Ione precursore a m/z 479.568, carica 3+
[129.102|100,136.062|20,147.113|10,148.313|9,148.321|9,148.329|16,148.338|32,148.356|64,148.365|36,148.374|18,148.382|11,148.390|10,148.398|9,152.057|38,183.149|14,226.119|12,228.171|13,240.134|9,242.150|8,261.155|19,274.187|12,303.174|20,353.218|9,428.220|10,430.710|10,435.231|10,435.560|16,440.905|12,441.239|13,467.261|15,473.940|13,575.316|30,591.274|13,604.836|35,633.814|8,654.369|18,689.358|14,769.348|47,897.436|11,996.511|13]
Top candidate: no confident match

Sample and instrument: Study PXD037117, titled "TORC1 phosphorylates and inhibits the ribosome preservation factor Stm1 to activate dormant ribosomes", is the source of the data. Species listed for the study: Saccharomyces cerevisiae and Homo sapiens. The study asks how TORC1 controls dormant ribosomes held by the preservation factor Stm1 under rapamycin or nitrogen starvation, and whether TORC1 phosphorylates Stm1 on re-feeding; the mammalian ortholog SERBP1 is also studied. Recorded for this sample: extract: phosphopeptides (Fe(III)-IMAC enrichment). Acquisition was done on Orbitrap Fusion Lumos.